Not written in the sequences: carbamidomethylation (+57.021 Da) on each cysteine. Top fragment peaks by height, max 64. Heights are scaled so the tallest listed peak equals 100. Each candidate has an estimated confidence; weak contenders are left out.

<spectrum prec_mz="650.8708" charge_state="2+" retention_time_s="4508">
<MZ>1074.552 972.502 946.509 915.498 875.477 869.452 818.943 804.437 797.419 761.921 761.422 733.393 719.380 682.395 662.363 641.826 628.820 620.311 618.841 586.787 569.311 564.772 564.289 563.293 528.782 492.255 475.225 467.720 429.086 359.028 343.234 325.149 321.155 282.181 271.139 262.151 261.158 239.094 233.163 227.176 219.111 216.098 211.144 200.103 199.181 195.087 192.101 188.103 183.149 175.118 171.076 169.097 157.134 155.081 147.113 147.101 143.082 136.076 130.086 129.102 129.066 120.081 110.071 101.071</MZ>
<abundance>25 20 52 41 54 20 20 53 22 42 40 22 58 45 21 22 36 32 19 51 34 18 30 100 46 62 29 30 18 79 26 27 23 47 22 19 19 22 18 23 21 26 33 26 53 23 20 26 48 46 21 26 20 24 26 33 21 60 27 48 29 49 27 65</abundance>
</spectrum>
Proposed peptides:
1) LLQAAALQPGYR	firm
Chemical formula: C59H97N17O16 | Theoretical neutral mass: 1299.7299 Da | Error: -2.2 ppm | Bond coverage: 8 of 11 | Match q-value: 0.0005 | Protein match: Uncharacterized protein (CHLRE_14g622901v5, A0A2K3CY45) | Protein positions: 606-617 | Neutral mass: 1299.727 Da
Ion assignments:
imm. Q	101.071
y4	492.255
imm. Y	136.076
y8	875.477
y7	804.437
a2	199.181
y9	946.509
y1	175.118
y5	620.311
y4-17	475.225
y10	1074.552
y2-17	321.155
b2	227.176
y6	733.393
internal QAA	271.139
Likely also present: GADSGPVGVPGFSR (2+, m/z 651.83): b2 129.066, y2 262.151, y5 563.293, y6 662.363, y7 719.380, y9 915.498

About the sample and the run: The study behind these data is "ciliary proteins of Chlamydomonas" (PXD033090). Derived from Chlamydomonas reinhardtii. Recorded for this sample: strain: 21gr (CC-1690, mt+); genotype: wild type; material: cilia. Enzyme used for proteolysis: trypsin. Fragmentation: HCD; instrument: Q Exactive HF.